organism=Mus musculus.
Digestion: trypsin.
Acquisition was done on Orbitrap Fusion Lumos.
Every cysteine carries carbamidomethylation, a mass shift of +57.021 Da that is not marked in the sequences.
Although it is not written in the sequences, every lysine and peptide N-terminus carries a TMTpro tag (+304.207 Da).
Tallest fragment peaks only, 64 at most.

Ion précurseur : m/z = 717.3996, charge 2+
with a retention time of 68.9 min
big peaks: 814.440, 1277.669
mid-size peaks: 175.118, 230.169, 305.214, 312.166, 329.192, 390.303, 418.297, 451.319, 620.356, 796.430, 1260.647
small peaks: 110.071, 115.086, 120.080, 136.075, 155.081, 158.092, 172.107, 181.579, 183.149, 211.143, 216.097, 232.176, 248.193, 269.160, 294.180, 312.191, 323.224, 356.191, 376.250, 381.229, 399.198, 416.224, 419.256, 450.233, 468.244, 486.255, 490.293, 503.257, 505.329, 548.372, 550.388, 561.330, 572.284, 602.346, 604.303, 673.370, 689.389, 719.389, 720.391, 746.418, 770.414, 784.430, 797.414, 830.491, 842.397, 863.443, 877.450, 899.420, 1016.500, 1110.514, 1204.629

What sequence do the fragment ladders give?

The precursor sits at m/z 717.3996 with charge 2+, so the neutral mass is 1432.785 Da.

y ladder, read from the C-terminal end, beginning with water plus a proton (19.018):
y1 175.118: +156.100 = R
y3 329.192: +154.074 = a gap that could be G + P
y4 416.224: +87.032 = S
y5 503.257: +87.033 = S
y6 604.303: +101.046 = T
y8 814.440: +210.137 = a gap that could be L/I + P
y10 1016.500: +202.060 = a gap that could be A + M, or D + S
Spacing between the final y ion and MH+: 417.29 = L/I with the terminal +304.21

b series, reading in from the N-terminus, initial value a proton (1.007):
b1 418.297: +417.290 = L/I with the terminal +304.21
b2 505.329: +87.032 = S
b3 620.356: +115.027 = D
b5 830.491: +210.135 = a gap that could be L/I + P

Reading, N- to C-terminus: LSD{210.135}TSS{154.074}R (unresolved stretches are given as masses). L = Leu or Ile.

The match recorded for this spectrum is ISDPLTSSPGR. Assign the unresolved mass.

- PL: calculated 210.137, observed 210.135
- PG: calculated 154.074, observed 154.074
The whole peptide comes to 1432.785 Da, against 1432.785 measured.

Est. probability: 99%
Explained peaks:
175.118	y1
329.192	y3
416.224	y4
503.257	y5
604.303	y6
814.440	y8
1016.500	y10
418.297	b1
505.329	b2
620.356	b3
830.491	b5
158.092	y1-NH3
312.166	y3-NH3
399.198	y4-NH3
796.430	y8-H2O
797.414	y8-NH3
602.346	b3-H2O
390.303	a1
155.081	int PG
183.149	int PL-CO
211.143	int PL
294.180	int PLT-H2O
312.191	int PLT
486.255	int PLTSS
305.214	tag ion
Probable co-eluting peptide: AGGAQMGVM(ox)QGPMGPMGPR [z=3] - b3 490.293, b4 561.330, b5 689.389, y8 842.397, b7 877.450, y9 899.420